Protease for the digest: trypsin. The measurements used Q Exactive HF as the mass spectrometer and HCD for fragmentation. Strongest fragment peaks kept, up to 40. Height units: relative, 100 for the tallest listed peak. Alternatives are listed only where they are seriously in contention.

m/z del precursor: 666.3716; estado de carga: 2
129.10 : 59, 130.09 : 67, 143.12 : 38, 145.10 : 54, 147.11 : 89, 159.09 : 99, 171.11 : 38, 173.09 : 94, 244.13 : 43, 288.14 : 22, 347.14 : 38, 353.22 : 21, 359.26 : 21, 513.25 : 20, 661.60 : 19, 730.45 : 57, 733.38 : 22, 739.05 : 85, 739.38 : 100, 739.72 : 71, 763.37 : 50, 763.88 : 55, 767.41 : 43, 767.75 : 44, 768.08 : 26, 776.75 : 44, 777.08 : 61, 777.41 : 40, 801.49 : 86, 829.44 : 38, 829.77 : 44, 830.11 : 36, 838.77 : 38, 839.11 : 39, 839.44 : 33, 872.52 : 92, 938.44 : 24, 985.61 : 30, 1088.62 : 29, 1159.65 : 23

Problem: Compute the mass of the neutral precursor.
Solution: Take the m/z, subtract 1.00728, multiply what remains by 2, and you get 1330.729 Da.

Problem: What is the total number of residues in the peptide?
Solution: A total of 14 residues.

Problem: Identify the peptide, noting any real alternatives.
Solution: TAACLAAGNTVVIK
Chance of being right: 99%

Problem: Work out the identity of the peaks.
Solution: y1-H2O (129.10), y1-NH3 (130.09), a2 (145.10), y1 (147.11), b2 (173.09), b3 (244.13), int(ACL) (288.14), b4 (347.14), y3 (359.26), b6-H2O (513.25), y7 (730.45), y8 (801.49), y9 (872.52), y10 (985.61), y11 (1088.62), y12 (1159.65)

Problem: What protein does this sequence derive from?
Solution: Cytosolic 10-formyltetrahydrofolate dehydrogenase (Aldh1l1, Q8R0Y6), residues 584 to 597.

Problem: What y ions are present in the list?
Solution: y1, y3, y7, y8, y9, y10, y11 and y12.